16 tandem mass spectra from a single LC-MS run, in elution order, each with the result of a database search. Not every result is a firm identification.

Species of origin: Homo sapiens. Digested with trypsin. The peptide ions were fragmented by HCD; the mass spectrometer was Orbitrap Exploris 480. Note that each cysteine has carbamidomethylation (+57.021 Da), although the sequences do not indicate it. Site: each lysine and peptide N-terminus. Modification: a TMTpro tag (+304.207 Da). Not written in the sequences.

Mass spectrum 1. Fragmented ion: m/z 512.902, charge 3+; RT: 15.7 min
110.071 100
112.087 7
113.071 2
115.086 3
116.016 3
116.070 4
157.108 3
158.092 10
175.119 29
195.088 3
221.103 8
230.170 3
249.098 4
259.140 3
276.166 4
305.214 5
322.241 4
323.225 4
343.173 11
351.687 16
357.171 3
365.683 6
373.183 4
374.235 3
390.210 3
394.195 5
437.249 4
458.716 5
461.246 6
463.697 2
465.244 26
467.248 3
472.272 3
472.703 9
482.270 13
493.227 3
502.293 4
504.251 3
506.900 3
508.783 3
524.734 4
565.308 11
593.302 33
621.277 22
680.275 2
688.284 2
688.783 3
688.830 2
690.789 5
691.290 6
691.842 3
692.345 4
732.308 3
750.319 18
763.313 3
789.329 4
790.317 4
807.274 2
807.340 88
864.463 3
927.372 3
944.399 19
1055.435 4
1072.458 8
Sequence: CQHGECANTR
Estimated probability: 0.99
Annotation: 175.119 [y1+]; 276.166 [y2+]; 390.210 [y3+]; 461.246 [y4+]; 621.277 [y5+]; 750.319 [y6+]; 807.340 [y7+]; 944.399 [y8+]; 472.703 [y8++]; 1072.458 [y9+]; 465.244 [b1+]; 593.302 [b2+]; 365.683 [b3++]; 394.195 [b4++]; 458.716 [b5++]; 157.108 [y1-H2O+]; 158.092 [y1-NH3+]; 259.140 [y2-NH3+]; 373.183 [y3-NH3+]; 732.308 [y6-H2O+]; 789.329 [y7-H2O+]; 790.317 [y7-NH3+]; 927.372 [y8-NH3+]; 463.697 [y8-H2O++]; 1055.435 [y9-NH3+]; 357.171 [b3-NH3++]; 437.249 [a1+]; 565.308 [a2+]; 506.900 [p-H2O+++]; 195.088 [int HG]; 110.071 [imm(H)]; 112.087 [imm(R-NH3)]; 305.214 [tag ion]

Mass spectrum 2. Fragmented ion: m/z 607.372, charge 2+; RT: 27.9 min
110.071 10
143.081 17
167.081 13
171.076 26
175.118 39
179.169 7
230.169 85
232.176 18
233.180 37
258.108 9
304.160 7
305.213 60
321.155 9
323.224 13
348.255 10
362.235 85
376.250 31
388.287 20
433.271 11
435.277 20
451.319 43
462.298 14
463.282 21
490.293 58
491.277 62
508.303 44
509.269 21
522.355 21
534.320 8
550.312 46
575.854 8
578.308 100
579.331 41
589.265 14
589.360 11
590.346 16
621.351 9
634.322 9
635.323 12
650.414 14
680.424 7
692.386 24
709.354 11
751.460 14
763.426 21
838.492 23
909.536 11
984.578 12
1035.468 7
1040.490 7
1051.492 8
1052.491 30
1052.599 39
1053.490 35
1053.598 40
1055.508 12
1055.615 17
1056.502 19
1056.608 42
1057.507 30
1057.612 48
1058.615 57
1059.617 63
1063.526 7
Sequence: ASAGTAK
Estimated probability: 0.90
Annotation: 451.319 [y1+]; 522.355 [y2+]; 680.424 [y4+]; 751.460 [y5+]; 838.492 [y6+]; 376.250 [b1+]; 463.282 [b2+]; 534.320 [b3+]; 692.386 [b5+]; 763.426 [b6+]; 348.255 [a1+]; 305.213 [tag ion]

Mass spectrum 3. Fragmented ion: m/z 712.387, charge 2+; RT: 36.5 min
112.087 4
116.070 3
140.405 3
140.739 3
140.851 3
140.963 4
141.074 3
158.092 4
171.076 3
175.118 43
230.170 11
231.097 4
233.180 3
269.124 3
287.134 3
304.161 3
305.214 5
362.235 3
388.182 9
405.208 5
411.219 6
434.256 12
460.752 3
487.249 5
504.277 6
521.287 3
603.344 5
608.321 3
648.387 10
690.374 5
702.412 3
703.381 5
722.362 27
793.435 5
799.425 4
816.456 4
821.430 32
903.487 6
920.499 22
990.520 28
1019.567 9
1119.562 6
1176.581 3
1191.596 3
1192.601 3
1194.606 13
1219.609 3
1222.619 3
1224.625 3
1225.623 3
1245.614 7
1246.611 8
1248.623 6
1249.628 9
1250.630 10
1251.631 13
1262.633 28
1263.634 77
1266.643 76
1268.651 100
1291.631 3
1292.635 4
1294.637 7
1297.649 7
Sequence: ESSNVVVTER
Estimated probability: 0.99
Annotation: 175.118 [y1+]; 304.161 [y2+]; 405.208 [y3+]; 504.277 [y4+]; 603.344 [y5+]; 702.412 [y6+]; 816.456 [y7+]; 903.487 [y8+]; 990.520 [y9+]; 434.256 [b1+]; 521.287 [b2+]; 608.321 [b3+]; 722.362 [b4+]; 821.430 [b5+]; 920.499 [b6+]; 1019.567 [b7+]; 158.092 [y1-NH3+]; 287.134 [y2-NH3+]; 388.182 [y3-NH3+]; 487.249 [y4-NH3+]; 799.425 [y7-NH3+]; 793.435 [a5+]; 703.381 [p-H2O++]; 112.087 [imm(R-NH3)]; 305.214 [tag ion]

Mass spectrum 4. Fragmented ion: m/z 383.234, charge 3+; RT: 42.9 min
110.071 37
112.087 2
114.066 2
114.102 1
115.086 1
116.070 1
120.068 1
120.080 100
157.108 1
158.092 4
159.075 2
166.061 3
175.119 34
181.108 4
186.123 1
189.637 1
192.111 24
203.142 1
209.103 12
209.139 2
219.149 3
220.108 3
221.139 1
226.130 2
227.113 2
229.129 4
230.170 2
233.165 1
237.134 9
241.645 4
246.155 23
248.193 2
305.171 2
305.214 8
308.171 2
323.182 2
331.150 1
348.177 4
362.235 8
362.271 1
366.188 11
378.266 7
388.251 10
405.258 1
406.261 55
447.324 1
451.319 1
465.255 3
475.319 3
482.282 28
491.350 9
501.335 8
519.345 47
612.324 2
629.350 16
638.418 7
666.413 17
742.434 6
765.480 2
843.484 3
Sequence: TLFVHAR
Estimated probability: 0.99
Annotation: 175.119 [y1+]; 246.155 [y2+]; 192.111 [y3++]; 482.282 [y4+]; 241.645 [y4++]; 629.350 [y5+]; 742.434 [y6+]; 406.261 [b1+]; 519.345 [b2+]; 666.413 [b3+]; 765.480 [b4+]; 157.108 [y1-H2O+]; 158.092 [y1-NH3+]; 229.129 [y2-NH3+]; 366.188 [y3-NH3+]; 465.255 [y4-NH3+]; 612.324 [y5-NH3+]; 501.335 [b2-H2O+]; 378.266 [a1+]; 491.350 [a2+]; 638.418 [a3+]; 181.108 [int HA-CO]; 209.103 [int HA]; 209.139 [int VH-CO]; 237.134 [int VH]; 308.171 [int VHA]; 110.071 [imm(H)]; 112.087 [imm(R-NH3)]; 120.080 [imm(F)]; 305.214 [tag ion]

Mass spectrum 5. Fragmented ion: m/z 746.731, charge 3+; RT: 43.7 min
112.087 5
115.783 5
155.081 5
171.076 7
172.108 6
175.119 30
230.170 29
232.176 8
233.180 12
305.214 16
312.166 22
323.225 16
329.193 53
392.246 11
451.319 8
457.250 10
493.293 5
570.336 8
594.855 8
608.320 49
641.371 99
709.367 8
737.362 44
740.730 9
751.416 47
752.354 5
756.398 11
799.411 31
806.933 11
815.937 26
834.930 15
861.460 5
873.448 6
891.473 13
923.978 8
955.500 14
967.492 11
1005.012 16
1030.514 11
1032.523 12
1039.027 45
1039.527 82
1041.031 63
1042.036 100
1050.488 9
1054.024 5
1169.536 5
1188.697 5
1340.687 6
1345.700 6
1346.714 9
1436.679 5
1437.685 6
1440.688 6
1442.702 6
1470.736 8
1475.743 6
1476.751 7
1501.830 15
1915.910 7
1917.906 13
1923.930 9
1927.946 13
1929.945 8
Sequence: STDEPSEKDALQPGR
Estimated probability: 0.99
Annotation: 175.119 [y1+]; 329.193 [y3+]; 457.250 [y4+]; 570.336 [y5+]; 641.371 [y6+]; 756.398 [y7+]; 1188.697 [y8+]; 594.855 [y8++]; 1501.830 [y11+]; 751.416 [y11++]; 815.937 [y12++]; 873.448 [y13++]; 923.978 [y14++]; 392.246 [b1+]; 493.293 [b2+]; 608.320 [b3+]; 737.362 [b4+]; 1050.488 [b7+]; 799.411 [b9++]; 834.930 [b10++]; 891.473 [b11++]; 955.500 [b12++]; 312.166 [y3-NH3+]; 806.933 [y12-H2O++]; 709.367 [a4+]; 740.730 [p-H2O+++]; 155.081 [int PG]; 861.460 [int PSEKD]; 112.087 [imm(R-NH3)]; 305.214 [tag ion]

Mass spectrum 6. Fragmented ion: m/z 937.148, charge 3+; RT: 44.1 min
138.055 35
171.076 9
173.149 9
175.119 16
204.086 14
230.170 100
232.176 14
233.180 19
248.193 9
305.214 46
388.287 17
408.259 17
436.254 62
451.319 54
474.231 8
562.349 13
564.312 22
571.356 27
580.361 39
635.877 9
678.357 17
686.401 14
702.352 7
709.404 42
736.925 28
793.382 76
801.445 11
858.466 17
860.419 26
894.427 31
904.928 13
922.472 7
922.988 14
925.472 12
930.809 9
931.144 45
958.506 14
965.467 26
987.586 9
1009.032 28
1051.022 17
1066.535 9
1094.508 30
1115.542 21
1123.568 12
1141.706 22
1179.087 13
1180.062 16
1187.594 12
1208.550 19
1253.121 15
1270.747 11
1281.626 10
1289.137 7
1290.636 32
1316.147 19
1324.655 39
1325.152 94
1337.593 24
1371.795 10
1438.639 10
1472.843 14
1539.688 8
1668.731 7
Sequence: MQNDTAENETTEKEEK
Estimated probability: 0.99
Annotation: 451.319 [y1+]; 580.361 [y2+]; 709.404 [y3+]; 1141.706 [y4+]; 571.356 [y4++]; 1270.747 [y5+]; 635.877 [y5++]; 1371.795 [y6+]; 686.401 [y6++]; 1472.843 [y7+]; 736.925 [y7++]; 801.445 [y8++]; 858.466 [y9++]; 922.988 [y10++]; 958.506 [y11++]; 1009.032 [y12++]; 1066.535 [y13++]; 1123.568 [y14++]; 1187.594 [y15++]; 436.254 [b1+]; 564.312 [b2+]; 678.357 [b3+]; 793.382 [b4+]; 894.427 [b5+]; 965.467 [b6+]; 1094.508 [b7+]; 1208.550 [b8+]; 1337.593 [b9+]; 1438.639 [b10+]; 1539.688 [b11+]; 1668.731 [b12+]; 1051.022 [b13++]; 1115.542 [b14++]; 1180.062 [b15++]; 562.349 [y2-H2O+]; 1179.087 [y15-NH3++]; 408.259 [a1+]; 931.144 [p-H2O+++]; 305.214 [tag ion]

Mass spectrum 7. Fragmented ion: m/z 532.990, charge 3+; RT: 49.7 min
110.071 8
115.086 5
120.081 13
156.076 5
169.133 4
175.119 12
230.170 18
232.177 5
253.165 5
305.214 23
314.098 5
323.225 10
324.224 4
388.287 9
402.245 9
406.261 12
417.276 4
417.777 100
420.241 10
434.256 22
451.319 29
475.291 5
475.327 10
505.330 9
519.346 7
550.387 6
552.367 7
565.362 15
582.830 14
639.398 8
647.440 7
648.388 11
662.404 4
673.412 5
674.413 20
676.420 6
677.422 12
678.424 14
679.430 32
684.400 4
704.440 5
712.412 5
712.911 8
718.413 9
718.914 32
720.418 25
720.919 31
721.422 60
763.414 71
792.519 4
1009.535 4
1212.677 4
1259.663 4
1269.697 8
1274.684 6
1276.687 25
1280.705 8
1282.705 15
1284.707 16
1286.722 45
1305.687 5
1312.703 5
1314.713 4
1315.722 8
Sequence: TIEDLRNK
Estimated probability: 0.99
Annotation: 451.319 [y1+]; 565.362 [y2+]; 417.777 [y4++]; 475.291 [y5++]; 406.261 [b1+]; 519.346 [b2+]; 648.388 [b3+]; 763.414 [b4+]; 704.440 [y3-NH3+]; 305.214 [tag ion]

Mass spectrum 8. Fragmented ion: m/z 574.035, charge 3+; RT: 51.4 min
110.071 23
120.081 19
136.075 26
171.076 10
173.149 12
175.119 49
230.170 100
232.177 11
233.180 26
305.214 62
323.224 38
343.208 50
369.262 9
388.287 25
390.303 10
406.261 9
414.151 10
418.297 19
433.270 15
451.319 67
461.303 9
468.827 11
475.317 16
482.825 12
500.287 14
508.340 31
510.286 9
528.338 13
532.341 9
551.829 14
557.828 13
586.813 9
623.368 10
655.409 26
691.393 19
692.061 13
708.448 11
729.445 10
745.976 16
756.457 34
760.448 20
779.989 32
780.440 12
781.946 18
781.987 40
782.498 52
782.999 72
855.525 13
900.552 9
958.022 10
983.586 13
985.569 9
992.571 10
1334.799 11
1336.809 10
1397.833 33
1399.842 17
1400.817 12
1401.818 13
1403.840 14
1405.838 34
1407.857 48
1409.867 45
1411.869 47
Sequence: KQVTGFK
Estimated probability: 0.90
Annotation: 451.319 [y1+]; 655.409 [y3+]; 756.457 [y4+]; 855.525 [y5+]; 983.586 [y6+]; 369.262 [b1++]; 482.825 [b3++]; 120.081 [imm(F)]; 305.214 [tag ion]

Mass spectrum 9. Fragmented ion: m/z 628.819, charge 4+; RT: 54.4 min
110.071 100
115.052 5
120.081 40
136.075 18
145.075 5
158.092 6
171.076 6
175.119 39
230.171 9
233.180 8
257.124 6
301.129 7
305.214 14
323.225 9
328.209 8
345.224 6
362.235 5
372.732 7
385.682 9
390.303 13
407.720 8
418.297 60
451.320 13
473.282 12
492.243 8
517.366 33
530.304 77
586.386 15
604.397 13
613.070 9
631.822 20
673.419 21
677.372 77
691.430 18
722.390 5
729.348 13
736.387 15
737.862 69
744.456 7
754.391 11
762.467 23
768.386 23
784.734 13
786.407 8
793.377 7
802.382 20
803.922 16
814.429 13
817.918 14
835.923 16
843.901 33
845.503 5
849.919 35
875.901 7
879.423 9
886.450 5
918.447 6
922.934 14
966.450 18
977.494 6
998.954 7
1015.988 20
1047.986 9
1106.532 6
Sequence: IVSSAM(+15.99)EPDREYHFGQAVR
Estimated probability: 0.99
Annotation: 175.119 [y1+]; 345.224 [y3+]; 473.282 [y4+]; 530.304 [y5+]; 677.372 [y6+]; 814.429 [y7+]; 407.720 [y7++]; 977.494 [y8+]; 1106.532 [y9+]; 631.822 [y10++]; 737.862 [y12++]; 492.243 [y12+++]; 802.382 [y13++]; 875.901 [y14++]; 1047.986 [y18++]; 418.297 [b1+]; 517.366 [b2+]; 604.397 [b3+]; 691.430 [b4+]; 762.467 [b5+]; 768.386 [b11++]; 849.919 [b12++]; 918.447 [b13++]; 158.092 [y1-NH3+]; 729.348 [y12-NH3++]; 793.377 [y13-H2O++]; 843.901 [y14-CH4SO++]; 1015.988 [y18-CH4SO++]; 586.386 [b3-H2O+]; 673.419 [b4-H2O+]; 744.456 [b5-H2O+]; 845.503 [b6-CH4SO+]; 390.303 [a1+]; 257.124 [int GQA]; 301.129 [int YH]; 110.071 [imm(H)]; 120.081 [imm(F)]; 136.075 [imm(Y)]; 305.214 [tag ion]

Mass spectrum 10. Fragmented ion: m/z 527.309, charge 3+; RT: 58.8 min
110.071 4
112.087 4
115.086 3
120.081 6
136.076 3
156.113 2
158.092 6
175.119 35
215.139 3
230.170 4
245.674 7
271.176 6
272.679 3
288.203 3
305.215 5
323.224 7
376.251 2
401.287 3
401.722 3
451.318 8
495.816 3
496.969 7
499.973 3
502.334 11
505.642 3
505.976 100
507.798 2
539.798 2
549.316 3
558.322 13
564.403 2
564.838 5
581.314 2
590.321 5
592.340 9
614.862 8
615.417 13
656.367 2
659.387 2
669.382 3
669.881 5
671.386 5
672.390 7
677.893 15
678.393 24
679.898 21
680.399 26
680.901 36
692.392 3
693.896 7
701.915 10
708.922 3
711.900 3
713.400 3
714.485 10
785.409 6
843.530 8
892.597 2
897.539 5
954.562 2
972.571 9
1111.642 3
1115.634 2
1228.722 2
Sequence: M(+15.99)REEVITLIR
Estimated probability: 0.99
Annotation: 175.119 [y1+]; 288.203 [y2+]; 401.287 [y3+]; 502.334 [y4+]; 615.417 [y5+]; 714.485 [y6+]; 843.530 [y7+]; 972.571 [y8+]; 564.838 [y9++]; 539.798 [b6++]; 590.321 [b7++]; 158.092 [y1-NH3+]; 271.176 [y2-NH3+]; 954.562 [y8-H2O+]; 1111.642 [y9-NH3+]; 1115.634 [b7-CH4SO+]; 581.314 [b7-H2O++]; 1228.722 [b8-CH4SO+]; 505.976 [p-CH4SO+++]; 112.087 [imm(R-NH3)]; 305.215 [tag ion]

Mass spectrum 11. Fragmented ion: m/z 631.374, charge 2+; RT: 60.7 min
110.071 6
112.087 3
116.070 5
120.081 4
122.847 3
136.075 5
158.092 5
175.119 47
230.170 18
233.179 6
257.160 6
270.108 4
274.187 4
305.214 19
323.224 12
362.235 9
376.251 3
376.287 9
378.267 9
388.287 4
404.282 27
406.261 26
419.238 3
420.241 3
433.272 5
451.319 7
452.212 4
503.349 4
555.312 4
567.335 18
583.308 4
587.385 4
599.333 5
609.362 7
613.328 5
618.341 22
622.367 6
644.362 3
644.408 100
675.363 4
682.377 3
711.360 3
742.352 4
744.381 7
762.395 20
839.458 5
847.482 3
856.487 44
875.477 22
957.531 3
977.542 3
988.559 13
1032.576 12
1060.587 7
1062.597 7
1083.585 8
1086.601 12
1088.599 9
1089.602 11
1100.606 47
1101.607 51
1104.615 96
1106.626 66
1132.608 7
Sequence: TPDGSLLVR
Estimated probability: 0.99
Annotation: 175.119 [y1+]; 274.187 [y2+]; 587.385 [y5+]; 644.408 [y6+]; 856.487 [y8+]; 406.261 [b1+]; 618.341 [b3+]; 675.363 [b4+]; 762.395 [b5+]; 875.477 [b6+]; 988.559 [b7+]; 158.092 [y1-NH3+]; 257.160 [y2-NH3+]; 839.458 [y8-NH3+]; 744.381 [b5-H2O+]; 378.267 [a1+]; 847.482 [a6+]; 622.367 [p-H2O++]; 270.108 [int PDG]; 583.308 [int PDGSLL]; 112.087 [imm(R-NH3)]; 305.214 [tag ion]

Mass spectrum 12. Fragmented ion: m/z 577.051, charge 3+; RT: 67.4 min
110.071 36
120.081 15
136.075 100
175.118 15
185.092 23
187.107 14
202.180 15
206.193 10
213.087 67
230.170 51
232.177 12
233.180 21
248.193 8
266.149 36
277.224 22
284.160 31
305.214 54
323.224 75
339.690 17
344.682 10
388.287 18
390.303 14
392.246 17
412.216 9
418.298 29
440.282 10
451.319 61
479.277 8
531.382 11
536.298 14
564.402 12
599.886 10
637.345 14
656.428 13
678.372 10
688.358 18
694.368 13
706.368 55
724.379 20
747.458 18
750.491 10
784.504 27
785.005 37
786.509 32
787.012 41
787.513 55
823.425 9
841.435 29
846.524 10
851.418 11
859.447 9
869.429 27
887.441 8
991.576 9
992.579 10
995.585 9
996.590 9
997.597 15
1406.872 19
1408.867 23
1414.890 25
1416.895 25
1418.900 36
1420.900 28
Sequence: LLSEVKK
Estimated probability: 0.80
Annotation: 451.319 [y1+]; 599.886 [y5++]; 656.428 [y6++]; 418.298 [b1+]; 531.382 [b2+]; 747.458 [b4+]; 846.524 [b5+]; 390.303 [a1+]; 305.214 [tag ion]

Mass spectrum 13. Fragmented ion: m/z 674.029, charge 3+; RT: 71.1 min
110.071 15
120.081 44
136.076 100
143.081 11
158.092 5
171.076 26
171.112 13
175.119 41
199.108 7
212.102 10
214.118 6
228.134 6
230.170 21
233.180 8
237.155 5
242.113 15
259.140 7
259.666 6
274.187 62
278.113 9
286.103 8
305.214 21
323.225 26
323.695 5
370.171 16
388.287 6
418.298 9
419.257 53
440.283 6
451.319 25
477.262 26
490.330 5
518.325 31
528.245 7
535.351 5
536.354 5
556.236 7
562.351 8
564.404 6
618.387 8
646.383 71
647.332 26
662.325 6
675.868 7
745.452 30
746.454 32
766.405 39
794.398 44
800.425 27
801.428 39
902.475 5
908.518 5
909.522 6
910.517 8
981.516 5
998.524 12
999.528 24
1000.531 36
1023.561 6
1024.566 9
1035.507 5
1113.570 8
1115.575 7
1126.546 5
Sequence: NVQVYNPTPNSLDVR
Estimated probability: 0.99
Annotation: 175.119 [y1+]; 274.187 [y2+]; 800.425 [y7+]; 998.524 [y9+]; 419.257 [b1+]; 518.325 [b2+]; 646.383 [b3+]; 745.452 [b4+]; 908.518 [b5+]; 158.092 [y1-NH3+]; 490.330 [a2+]; 618.387 [a3+]; 171.112 [int PT-CO]; 199.108 [int PT]; 212.102 [int NP]; 228.134 [int VQ]; 278.113 [int YN]; 136.076 [imm(Y)]; 305.214 [tag ion]; 909.522 [b5+ 13C]

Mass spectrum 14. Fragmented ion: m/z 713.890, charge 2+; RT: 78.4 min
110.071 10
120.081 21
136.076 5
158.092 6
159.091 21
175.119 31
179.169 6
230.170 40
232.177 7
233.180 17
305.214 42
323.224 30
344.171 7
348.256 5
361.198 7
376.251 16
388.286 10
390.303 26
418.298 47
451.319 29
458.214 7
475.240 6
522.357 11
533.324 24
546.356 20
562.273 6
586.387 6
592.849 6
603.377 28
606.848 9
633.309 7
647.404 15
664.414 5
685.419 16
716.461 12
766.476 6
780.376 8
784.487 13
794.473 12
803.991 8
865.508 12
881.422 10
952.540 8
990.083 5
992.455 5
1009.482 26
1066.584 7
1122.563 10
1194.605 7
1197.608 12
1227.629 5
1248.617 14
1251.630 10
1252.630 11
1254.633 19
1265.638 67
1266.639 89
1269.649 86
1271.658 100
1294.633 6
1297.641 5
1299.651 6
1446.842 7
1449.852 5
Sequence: LQTFASNWR
Estimated probability: 0.99
Annotation: 175.119 [y1+]; 361.198 [y2+]; 475.240 [y3+]; 562.273 [y4+]; 633.309 [y5+]; 780.376 [y6+]; 881.422 [y7+]; 1009.482 [y8+]; 418.298 [b1+]; 546.356 [b2+]; 647.404 [b3+]; 794.473 [b4+]; 865.508 [b5+]; 952.540 [b6+]; 1066.584 [b7+]; 158.092 [y1-NH3+]; 344.171 [y2-NH3+]; 458.214 [y3-NH3+]; 992.455 [y8-NH3+]; 390.303 [a1+]; 766.476 [a4+]; 120.081 [imm(F)]; 159.091 [imm(W)]; 305.214 [tag ion]

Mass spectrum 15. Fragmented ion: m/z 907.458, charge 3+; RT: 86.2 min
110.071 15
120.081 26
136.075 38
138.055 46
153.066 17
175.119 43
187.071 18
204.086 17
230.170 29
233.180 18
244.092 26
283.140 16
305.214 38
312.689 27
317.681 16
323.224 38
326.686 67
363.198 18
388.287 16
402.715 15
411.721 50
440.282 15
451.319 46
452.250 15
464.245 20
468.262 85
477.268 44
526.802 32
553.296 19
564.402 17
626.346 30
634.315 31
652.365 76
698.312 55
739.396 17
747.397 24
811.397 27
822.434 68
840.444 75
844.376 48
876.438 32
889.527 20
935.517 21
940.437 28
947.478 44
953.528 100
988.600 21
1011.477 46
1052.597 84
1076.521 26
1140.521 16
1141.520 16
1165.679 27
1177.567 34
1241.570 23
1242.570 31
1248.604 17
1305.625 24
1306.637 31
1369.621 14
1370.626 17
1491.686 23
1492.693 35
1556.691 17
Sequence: M(+15.99)TVSTLVLGEGATEAEISM(+15.99)TSTR
Estimated probability: 0.99
Annotation: 175.119 [y1+]; 363.198 [y3+]; 464.245 [y4+]; 698.312 [y6+]; 811.397 [y7+]; 940.437 [y8+]; 1011.477 [y9+]; 1140.521 [y10+]; 1241.570 [y11+]; 1369.621 [y13+]; 452.250 [b1+]; 553.296 [b2+]; 652.365 [b3+]; 739.396 [b4+]; 840.444 [b5+]; 953.528 [b6+]; 1052.597 [b7+]; 1165.679 [b8+]; 634.315 [y6-CH4SO+]; 747.397 [y7-CH4SO+]; 876.438 [y8-CH4SO+]; 947.478 [y9-CH4SO+]; 1076.521 [y10-CH4SO+]; 1177.567 [y11-CH4SO+]; 1248.604 [y12-CH4SO+]; 1305.625 [y13-CH4SO+]; 1491.686 [y15-CH4SO+]; 822.434 [b5-H2O+]; 889.527 [b6-CH4SO+]; 935.517 [b6-H2O+]; 988.600 [b7-CH4SO+]; 244.092 [int GEG]; 305.214 [tag ion]; 1141.520 [y10+ 13C]; 1242.570 [y11+ 13C]; 1306.637 [y13-CH4SO+ 13C]; 1370.626 [y13+ 13C]; 1492.693 [y15-CH4SO+ 13C]

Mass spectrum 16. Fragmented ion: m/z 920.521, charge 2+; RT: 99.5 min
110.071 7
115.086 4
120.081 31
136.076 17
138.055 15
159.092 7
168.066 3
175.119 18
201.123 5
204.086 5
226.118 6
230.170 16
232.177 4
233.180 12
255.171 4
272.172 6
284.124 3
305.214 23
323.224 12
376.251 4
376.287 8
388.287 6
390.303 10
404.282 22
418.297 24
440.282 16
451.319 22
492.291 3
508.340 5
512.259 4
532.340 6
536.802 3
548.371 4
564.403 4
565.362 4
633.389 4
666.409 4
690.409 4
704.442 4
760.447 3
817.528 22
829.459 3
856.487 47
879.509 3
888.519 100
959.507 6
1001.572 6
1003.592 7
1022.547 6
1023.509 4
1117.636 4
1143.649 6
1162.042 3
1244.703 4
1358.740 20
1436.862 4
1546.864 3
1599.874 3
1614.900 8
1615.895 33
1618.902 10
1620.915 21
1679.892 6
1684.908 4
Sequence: INTGM(+15.99)ADILVVFAR
Estimated probability: 0.99
Annotation: 175.119 [y1+]; 492.291 [y4+]; 704.442 [y6+]; 817.528 [y7+]; 1003.592 [y9+]; 418.297 [b1+]; 532.340 [b2+]; 633.389 [b3+]; 690.409 [b4+]; 1023.509 [b7+]; 1143.649 [y11-CH4SO+]; 1244.703 [y12-CH4SO+]; 1358.740 [y13-CH4SO+]; 959.507 [b7-CH4SO+]; 390.303 [a1+]; 888.519 [p-CH4SO++]; 120.081 [imm(F)]; 305.214 [tag ion]